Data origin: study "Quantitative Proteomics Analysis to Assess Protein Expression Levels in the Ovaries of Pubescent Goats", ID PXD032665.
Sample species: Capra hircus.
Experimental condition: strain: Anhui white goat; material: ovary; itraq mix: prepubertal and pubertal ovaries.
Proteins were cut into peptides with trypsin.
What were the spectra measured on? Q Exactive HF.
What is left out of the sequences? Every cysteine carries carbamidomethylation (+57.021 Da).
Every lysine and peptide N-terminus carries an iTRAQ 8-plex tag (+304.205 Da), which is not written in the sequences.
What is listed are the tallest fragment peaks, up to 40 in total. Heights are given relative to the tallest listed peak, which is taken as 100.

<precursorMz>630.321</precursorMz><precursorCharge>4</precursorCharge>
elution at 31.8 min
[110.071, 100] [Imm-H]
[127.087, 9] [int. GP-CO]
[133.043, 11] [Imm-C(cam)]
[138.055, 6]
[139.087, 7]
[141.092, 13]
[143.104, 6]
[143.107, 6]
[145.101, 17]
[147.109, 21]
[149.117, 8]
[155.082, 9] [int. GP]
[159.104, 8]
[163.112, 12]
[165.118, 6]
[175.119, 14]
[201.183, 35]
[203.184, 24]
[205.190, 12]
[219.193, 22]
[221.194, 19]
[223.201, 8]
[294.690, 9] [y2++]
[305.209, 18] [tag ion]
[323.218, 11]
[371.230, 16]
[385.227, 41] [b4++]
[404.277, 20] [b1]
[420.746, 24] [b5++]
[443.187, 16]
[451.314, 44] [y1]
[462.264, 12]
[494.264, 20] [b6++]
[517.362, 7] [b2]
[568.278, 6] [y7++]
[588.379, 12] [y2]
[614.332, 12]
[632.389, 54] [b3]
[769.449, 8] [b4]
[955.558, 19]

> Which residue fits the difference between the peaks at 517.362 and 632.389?
Between the peaks lies a gap of 115.027, matching aspartate (D), for which the residue mass is 115.027.

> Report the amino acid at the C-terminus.
That is lysine (K).

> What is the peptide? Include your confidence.
#1 VLDHAM[Oxidation]IGPEGTDNCHK | 99%

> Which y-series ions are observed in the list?
y1, y2 and y7.

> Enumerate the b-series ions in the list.
b1, b2, b3, b4, b5 and b6.